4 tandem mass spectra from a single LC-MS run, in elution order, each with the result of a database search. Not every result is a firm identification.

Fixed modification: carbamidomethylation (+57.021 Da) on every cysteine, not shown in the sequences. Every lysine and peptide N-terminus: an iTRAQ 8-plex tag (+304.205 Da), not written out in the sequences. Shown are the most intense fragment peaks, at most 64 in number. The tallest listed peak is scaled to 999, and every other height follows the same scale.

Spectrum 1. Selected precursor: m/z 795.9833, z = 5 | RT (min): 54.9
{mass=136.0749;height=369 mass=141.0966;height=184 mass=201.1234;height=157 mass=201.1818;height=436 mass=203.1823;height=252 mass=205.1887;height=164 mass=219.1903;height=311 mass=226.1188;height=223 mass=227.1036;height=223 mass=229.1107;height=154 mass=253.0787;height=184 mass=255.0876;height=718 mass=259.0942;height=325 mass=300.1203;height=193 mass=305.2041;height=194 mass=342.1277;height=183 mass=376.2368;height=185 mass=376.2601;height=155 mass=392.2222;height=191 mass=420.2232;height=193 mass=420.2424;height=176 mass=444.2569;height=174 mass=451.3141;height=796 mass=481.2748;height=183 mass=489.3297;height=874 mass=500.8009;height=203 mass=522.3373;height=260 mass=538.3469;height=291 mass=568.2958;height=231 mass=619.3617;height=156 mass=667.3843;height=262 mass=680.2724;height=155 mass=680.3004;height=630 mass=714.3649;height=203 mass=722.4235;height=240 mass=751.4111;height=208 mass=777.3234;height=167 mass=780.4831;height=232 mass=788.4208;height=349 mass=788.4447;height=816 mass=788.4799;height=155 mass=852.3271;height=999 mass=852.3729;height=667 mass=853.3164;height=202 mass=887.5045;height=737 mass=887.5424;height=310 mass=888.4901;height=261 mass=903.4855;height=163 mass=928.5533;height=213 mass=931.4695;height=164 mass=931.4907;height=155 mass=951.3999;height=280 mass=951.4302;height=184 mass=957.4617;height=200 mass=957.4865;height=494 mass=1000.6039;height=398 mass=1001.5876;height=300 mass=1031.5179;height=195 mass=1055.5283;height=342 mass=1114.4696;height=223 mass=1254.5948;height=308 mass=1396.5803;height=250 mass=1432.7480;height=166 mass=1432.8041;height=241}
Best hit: ALPSDVIFVADPEGSMMGLGSSIGPQYVGN[Deamidated]GTSEMR via the M+1 peak [low]
Labelled peaks:
{mass=136.0749;height=369 [imm Y] mass=141.0966;height=184 [?] mass=201.1234;height=157 [?] mass=201.1818;height=436 [?] mass=203.1823;height=252 [?] mass=205.1887;height=164 [?] mass=219.1903;height=311 [?] mass=226.1188;height=223 [?] mass=227.1036;height=223 [?] mass=229.1107;height=154 [?] mass=253.0787;height=184 [?] mass=255.0876;height=718 [?] mass=259.0942;height=325 [?] mass=300.1203;height=193 [internal PSD] mass=305.2041;height=194 [?] mass=342.1277;height=183 [internal DPE] mass=376.2368;height=185 [?] mass=376.2601;height=155 [?] mass=392.2222;height=191 [?] mass=420.2232;height=193 [?] mass=420.2424;height=176 [?] mass=444.2569;height=174 [?] mass=451.3141;height=796 [?] mass=481.2748;height=183 [?] mass=489.3297;height=874 [b2] mass=500.8009;height=203 [?] mass=522.3373;height=260 [?] mass=538.3469;height=291 [?] mass=568.2958;height=231 [?] mass=619.3617;height=156 [?] mass=667.3843;height=262 [?] mass=680.2724;height=155 [?] mass=680.3004;height=630 [y6] mass=714.3649;height=203 [?] mass=722.4235;height=240 [?] mass=751.4111;height=208 [?] mass=777.3234;height=167 [y7-H2O] mass=780.4831;height=232 [?] mass=788.4208;height=349 [?] mass=788.4447;height=816 [b5] mass=788.4799;height=155 [?] mass=852.3271;height=999 [?] mass=852.3729;height=667 [?] mass=853.3164;height=202 [?] mass=887.5045;height=737 [b6] mass=887.5424;height=310 [?] mass=888.4901;height=261 [?] mass=903.4855;height=163 [?] mass=928.5533;height=213 [?] mass=931.4695;height=164 [?] mass=931.4907;height=155 [?] mass=951.3999;height=280 [?] mass=951.4302;height=184 [y9] mass=957.4617;height=200 [?] mass=957.4865;height=494 [?] mass=1000.6039;height=398 [b7] mass=1001.5876;height=300 [?] mass=1031.5179;height=195 [?] mass=1055.5283;height=342 [?] mass=1114.4696;height=223 [y10] mass=1254.5948;height=308 [?] mass=1396.5803;height=250 [?] mass=1432.7480;height=166 [?] mass=1432.8041;height=241 [b11]}

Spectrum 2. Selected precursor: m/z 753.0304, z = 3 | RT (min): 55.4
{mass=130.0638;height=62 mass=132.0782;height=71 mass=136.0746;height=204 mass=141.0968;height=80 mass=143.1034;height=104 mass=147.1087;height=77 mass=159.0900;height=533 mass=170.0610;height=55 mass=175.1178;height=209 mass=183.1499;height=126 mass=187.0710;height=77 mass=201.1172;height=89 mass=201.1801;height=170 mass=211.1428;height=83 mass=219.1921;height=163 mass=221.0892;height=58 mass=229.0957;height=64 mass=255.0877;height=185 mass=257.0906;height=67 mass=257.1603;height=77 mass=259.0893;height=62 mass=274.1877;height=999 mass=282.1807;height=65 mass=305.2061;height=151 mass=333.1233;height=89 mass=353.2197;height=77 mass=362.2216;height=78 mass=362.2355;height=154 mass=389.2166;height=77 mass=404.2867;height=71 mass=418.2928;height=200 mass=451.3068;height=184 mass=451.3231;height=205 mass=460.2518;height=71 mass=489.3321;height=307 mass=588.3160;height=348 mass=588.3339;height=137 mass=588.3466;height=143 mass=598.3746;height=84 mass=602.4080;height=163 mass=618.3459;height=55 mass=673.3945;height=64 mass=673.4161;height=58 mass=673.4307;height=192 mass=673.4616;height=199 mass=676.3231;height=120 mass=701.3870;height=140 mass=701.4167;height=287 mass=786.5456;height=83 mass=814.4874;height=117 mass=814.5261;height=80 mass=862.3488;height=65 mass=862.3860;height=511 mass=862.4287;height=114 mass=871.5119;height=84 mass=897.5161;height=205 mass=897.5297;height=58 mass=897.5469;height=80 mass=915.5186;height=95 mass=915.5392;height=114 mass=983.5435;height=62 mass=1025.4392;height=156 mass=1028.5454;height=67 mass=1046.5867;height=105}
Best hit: GPELLTM[Oxidation]WFGESEAN[Deamidated]VR [medium]; else GPELLTMW[Oxidation]FGESEAN[Deamidated]VR [very low]
The peaks do not settle the modification site.
Labelled peaks for the leading candidate:
{mass=130.0638;height=62 [?] mass=132.0782;height=71 [?] mass=136.0746;height=204 [?] mass=141.0968;height=80 [?] mass=143.1034;height=104 [?] mass=147.1087;height=77 [?] mass=159.0900;height=533 [imm W] mass=170.0610;height=55 [?] mass=175.1178;height=209 [y1] mass=183.1499;height=126 [?] mass=187.0710;height=77 [?] mass=201.1172;height=89 [?] mass=201.1801;height=170 [?] mass=211.1428;height=83 [?] mass=219.1921;height=163 [?] mass=221.0892;height=58 [?] mass=229.0957;height=64 [?] mass=255.0877;height=185 [?] mass=257.0906;height=67 [?] mass=257.1603;height=77 [y2-NH3] mass=259.0893;height=62 [?] mass=274.1877;height=999 [y2] mass=282.1807;height=65 [?] mass=305.2061;height=151 [?] mass=333.1233;height=89 [?] mass=353.2197;height=77 [?] mass=362.2216;height=78 [?] mass=362.2355;height=154 [b1] mass=389.2166;height=77 [y3] mass=404.2867;height=71 [?] mass=418.2928;height=200 [?] mass=451.3068;height=184 [?] mass=451.3231;height=205 [?] mass=460.2518;height=71 [y4] mass=489.3321;height=307 [?] mass=588.3160;height=348 [?] mass=588.3339;height=137 [b3] mass=588.3466;height=143 [?] mass=598.3746;height=84 [?] mass=602.4080;height=163 [?] mass=618.3459;height=55 [?] mass=673.3945;height=64 [?] mass=673.4161;height=58 [a4] mass=673.4307;height=192 [?] mass=673.4616;height=199 [?] mass=676.3231;height=120 [y6] mass=701.3870;height=140 [?] mass=701.4167;height=287 [b4] mass=786.5456;height=83 [?] mass=814.4874;height=117 [b5] mass=814.5261;height=80 [?] mass=862.3488;height=65 [?] mass=862.3860;height=511 [y8] mass=862.4287;height=114 [?] mass=871.5119;height=84 [?] mass=897.5161;height=205 [?] mass=897.5297;height=58 [b6-H2O] mass=897.5469;height=80 [?] mass=915.5186;height=95 [?] mass=915.5392;height=114 [b6] mass=983.5435;height=62 [?] mass=1025.4392;height=156 [?] mass=1028.5454;height=67 [?] mass=1046.5867;height=105 [?]}

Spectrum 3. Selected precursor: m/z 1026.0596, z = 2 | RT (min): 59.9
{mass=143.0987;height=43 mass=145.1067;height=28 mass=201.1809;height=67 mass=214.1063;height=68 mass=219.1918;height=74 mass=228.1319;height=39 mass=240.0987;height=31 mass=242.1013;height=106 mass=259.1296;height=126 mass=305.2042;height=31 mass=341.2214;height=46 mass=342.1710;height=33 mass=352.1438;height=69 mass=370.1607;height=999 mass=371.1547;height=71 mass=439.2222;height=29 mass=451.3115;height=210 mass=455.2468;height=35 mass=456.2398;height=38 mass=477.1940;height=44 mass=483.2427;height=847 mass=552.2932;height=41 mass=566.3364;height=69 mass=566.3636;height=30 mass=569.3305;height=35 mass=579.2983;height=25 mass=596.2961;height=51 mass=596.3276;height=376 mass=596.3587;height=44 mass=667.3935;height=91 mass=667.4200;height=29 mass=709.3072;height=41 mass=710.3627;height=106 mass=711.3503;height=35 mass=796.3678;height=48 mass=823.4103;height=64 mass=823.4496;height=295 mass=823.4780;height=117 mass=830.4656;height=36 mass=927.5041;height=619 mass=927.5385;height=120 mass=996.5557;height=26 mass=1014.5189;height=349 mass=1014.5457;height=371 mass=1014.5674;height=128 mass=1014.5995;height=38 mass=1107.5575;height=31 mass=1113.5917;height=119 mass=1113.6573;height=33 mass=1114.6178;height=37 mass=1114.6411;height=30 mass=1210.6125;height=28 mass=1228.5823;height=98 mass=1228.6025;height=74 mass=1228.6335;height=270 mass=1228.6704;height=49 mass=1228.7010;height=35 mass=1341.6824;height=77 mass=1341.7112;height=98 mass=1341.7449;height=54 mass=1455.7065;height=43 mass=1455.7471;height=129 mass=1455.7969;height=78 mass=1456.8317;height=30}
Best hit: FEELN[Deamidated]MDLFRK [very low]
Labelled peaks:
{mass=143.0987;height=43 [?] mass=145.1067;height=28 [?] mass=201.1809;height=67 [?] mass=214.1063;height=68 [?] mass=219.1918;height=74 [?] mass=228.1319;height=39 [?] mass=240.0987;height=31 [?] mass=242.1013;height=106 [?] mass=259.1296;height=126 [?] mass=305.2042;height=31 [?] mass=341.2214;height=46 [?] mass=342.1710;height=33 [?] mass=352.1438;height=69 [?] mass=370.1607;height=999 [?] mass=371.1547;height=71 [?] mass=439.2222;height=29 [?] mass=451.3115;height=210 [y1] mass=455.2468;height=35 [?] mass=456.2398;height=38 [?] mass=477.1940;height=44 [?] mass=483.2427;height=847 [?] mass=552.2932;height=41 [?] mass=566.3364;height=69 [?] mass=566.3636;height=30 [?] mass=569.3305;height=35 [?] mass=579.2983;height=25 [?] mass=596.2961;height=51 [?] mass=596.3276;height=376 [?] mass=596.3587;height=44 [?] mass=667.3935;height=91 [?] mass=667.4200;height=29 [?] mass=709.3072;height=41 [?] mass=710.3627;height=106 [b3] mass=711.3503;height=35 [?] mass=796.3678;height=48 [?] mass=823.4103;height=64 [?] mass=823.4496;height=295 [b4] mass=823.4780;height=117 [?] mass=830.4656;height=36 [?] mass=927.5041;height=619 [?] mass=927.5385;height=120 [?] mass=996.5557;height=26 [?] mass=1014.5189;height=349 [?] mass=1014.5457;height=371 [?] mass=1014.5674;height=128 [?] mass=1014.5995;height=38 [?] mass=1107.5575;height=31 [?] mass=1113.5917;height=119 [?] mass=1113.6573;height=33 [y6] mass=1114.6178;height=37 [?] mass=1114.6411;height=30 [?] mass=1210.6125;height=28 [?] mass=1228.5823;height=98 [?] mass=1228.6025;height=74 [?] mass=1228.6335;height=270 [?] mass=1228.6704;height=49 [y7] mass=1228.7010;height=35 [?] mass=1341.6824;height=77 [?] mass=1341.7112;height=98 [?] mass=1341.7449;height=54 [y8] mass=1455.7065;height=43 [?] mass=1455.7471;height=129 [?] mass=1455.7969;height=78 [?] mass=1456.8317;height=30 [?]}

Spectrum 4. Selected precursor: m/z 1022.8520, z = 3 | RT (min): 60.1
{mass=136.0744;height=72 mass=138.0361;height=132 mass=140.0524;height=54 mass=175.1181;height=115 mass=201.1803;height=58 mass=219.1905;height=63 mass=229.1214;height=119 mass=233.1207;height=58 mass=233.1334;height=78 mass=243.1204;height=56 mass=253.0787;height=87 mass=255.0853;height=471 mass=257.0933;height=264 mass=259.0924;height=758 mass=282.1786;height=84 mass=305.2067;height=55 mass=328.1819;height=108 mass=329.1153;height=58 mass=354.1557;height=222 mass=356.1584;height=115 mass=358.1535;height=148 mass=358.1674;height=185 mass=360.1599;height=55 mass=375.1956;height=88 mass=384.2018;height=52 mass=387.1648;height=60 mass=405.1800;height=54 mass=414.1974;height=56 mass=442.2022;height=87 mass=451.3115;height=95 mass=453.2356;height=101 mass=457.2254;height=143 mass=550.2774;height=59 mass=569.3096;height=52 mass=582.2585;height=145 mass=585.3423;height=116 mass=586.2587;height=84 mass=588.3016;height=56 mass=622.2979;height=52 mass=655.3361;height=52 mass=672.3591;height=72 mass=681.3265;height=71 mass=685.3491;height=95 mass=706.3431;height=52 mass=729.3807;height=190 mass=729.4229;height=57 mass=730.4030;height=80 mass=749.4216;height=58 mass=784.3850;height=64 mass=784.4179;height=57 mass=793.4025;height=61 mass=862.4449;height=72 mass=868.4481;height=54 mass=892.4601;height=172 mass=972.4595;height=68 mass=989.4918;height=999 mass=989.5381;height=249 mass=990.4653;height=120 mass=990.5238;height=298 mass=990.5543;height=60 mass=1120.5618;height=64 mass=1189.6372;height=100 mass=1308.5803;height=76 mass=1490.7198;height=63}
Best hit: VVEVVSGDCIIVADDSIPYGSPLAER via the M+2 peak [fairly high]
Modified residues: only the fixed ones; Elemental formula: C127[13C]7H218N33[15N]O45S; Bonds covered: 9 of 25
Labelled peaks:
{mass=136.0744;height=72 [imm Y] mass=138.0361;height=132 [?] mass=140.0524;height=54 [?] mass=175.1181;height=115 [y1] mass=201.1803;height=58 [?] mass=219.1905;height=63 [?] mass=229.1214;height=119 [?] mass=233.1207;height=58 [?] mass=233.1334;height=78 [?] mass=243.1204;height=56 [?] mass=253.0787;height=87 [?] mass=255.0853;height=471 [?] mass=257.0933;height=264 [?] mass=259.0924;height=758 [?] mass=282.1786;height=84 [internal PLA] mass=305.2067;height=55 [?] mass=328.1819;height=108 [?] mass=329.1153;height=58 [?] mass=354.1557;height=222 [?] mass=356.1584;height=115 [?] mass=358.1535;height=148 [?] mass=358.1674;height=185 [y3-NH3] mass=360.1599;height=55 [?] mass=375.1956;height=88 [y3] mass=384.2018;height=52 [?] mass=387.1648;height=60 [?] mass=405.1800;height=54 [?] mass=414.1974;height=56 [?] mass=442.2022;height=87 [?] mass=451.3115;height=95 [?] mass=453.2356;height=101 [?] mass=457.2254;height=143 [?] mass=550.2774;height=59 [?] mass=569.3096;height=52 [?] mass=582.2585;height=145 [?] mass=585.3423;height=116 [y5] mass=586.2587;height=84 [?] mass=588.3016;height=56 [?] mass=622.2979;height=52 [?] mass=655.3361;height=52 [y6-NH3] mass=672.3591;height=72 [y6] mass=681.3265;height=71 [?] mass=685.3491;height=95 [?] mass=706.3431;height=52 [?] mass=729.3807;height=190 [y7] mass=729.4229;height=57 [?] mass=730.4030;height=80 [?] mass=749.4216;height=58 [?] mass=784.3850;height=64 [?] mass=784.4179;height=57 [?] mass=793.4025;height=61 [?] mass=862.4449;height=72 [?] mass=868.4481;height=54 [?] mass=892.4601;height=172 [y8] mass=972.4595;height=68 [y9-NH3] mass=989.4918;height=999 [y9] mass=989.5381;height=249 [?] mass=990.4653;height=120 [?] mass=990.5238;height=298 [?] mass=990.5543;height=60 [?] mass=1120.5618;height=64 [?] mass=1189.6372;height=100 [y11] mass=1308.5803;height=76 [?] mass=1490.7198;height=63 [y14]}

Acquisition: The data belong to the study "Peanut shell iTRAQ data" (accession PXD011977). This one is from Arachis hypogaea. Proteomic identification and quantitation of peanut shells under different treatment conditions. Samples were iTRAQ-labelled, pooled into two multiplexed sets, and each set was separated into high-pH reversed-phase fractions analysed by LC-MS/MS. Conditions of this sample: run type: fraction series; material: shell; extract: high-pH reversed-phase peptide fraction; itraq channels: mixed treatment conditions. The digesting enzyme was trypsin. The peptides were measured on TripleTOF 5600.